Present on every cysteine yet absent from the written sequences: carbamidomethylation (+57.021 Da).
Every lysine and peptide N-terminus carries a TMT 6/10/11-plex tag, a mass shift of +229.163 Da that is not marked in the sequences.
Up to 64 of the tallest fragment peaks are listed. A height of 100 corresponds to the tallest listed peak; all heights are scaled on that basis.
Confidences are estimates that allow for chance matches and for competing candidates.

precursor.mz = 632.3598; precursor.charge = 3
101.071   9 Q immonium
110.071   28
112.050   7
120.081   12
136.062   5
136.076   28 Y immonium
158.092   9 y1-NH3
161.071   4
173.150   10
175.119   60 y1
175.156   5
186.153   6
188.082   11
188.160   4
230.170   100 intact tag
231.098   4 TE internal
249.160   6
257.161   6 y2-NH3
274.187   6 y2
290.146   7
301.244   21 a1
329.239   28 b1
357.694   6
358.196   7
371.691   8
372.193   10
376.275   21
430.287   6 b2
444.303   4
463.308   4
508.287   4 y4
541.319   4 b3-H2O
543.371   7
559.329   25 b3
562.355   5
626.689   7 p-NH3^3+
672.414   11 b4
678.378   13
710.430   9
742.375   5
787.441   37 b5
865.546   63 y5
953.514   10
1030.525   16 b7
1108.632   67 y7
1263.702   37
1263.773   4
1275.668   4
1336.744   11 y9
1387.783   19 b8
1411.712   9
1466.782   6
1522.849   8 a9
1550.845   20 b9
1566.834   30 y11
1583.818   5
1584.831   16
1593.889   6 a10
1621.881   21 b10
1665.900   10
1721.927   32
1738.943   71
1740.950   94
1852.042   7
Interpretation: VTEIDQDKYAVR 99%
Modified residues: only the fixed ones; Elemental formula: C78[13C]8H141N19[15N]2O26; Calculated monoisotopic mass: 1894.0566 Da; Share of listed intensity explained: 55%; Bond coverage: 10 of 11; Protein match: Filamin-A (FLNA, P21333); Location: 2380-2391; Organism: Homo sapiens; Order taken from the database: Q6-D7

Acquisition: Species: Homo sapiens. Conditions of this sample: material: esophageal biopsy; multiplexed: Barrett's esophagus, paired adjacent normal and non-Barrett's control biopsies. The digesting enzyme was trypsin. The mass spectrometer was Q Exactive HF-X. Charge deconvolution was applied to those fragments whose charge was readable.